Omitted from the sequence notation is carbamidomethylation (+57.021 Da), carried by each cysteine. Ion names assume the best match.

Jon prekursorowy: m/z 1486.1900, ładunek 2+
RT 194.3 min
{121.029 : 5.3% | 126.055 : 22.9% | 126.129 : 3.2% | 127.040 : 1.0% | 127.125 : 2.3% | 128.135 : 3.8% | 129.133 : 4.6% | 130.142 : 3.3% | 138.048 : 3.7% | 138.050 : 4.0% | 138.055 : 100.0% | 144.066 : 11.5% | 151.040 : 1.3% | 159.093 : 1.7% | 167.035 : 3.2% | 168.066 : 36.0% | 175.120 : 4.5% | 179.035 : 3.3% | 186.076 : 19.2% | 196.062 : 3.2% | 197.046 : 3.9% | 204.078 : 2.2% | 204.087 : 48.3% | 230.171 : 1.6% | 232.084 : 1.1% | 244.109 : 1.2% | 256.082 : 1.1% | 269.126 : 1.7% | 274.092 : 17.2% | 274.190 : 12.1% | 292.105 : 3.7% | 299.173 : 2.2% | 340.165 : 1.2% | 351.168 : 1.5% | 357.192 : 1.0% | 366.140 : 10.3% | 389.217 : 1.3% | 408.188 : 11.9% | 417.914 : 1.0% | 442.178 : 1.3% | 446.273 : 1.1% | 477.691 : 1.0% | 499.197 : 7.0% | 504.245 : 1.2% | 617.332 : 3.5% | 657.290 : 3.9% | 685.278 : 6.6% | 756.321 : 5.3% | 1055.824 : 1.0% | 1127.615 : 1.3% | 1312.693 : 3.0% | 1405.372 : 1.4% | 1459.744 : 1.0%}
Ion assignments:
imm W: 159.093
y1: 175.120
y2: 274.190
y3: 389.217
b4: 442.178
b5: 499.197
y4: 504.245
y5: 617.332
a6: 657.290
b6: 685.278
b7: 756.321
y11: 1127.615
y13: 1312.693
y14: 1459.744
Peptide call: (pyro)-QLGCGWAMSAPGNAQFGQGSGPIVLDDVR (90%)
Chemical formula: C128H195N37O41S2 | Calculated monoisotopic mass: 2970.3753 Da | Precursor error: -3.3 ppm | Bonds covered: 12 of 28 | Precursor neutral mass: 2970.365 Da | Order not shown by the fragments: Q1-C4, M8-Q15, G17-Q18, G19-V24

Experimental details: The material is from Homo sapiens. Sample details: material: induced sputum supernatant. Digestion protease: trypsin. Peptide fragmentation: HCD.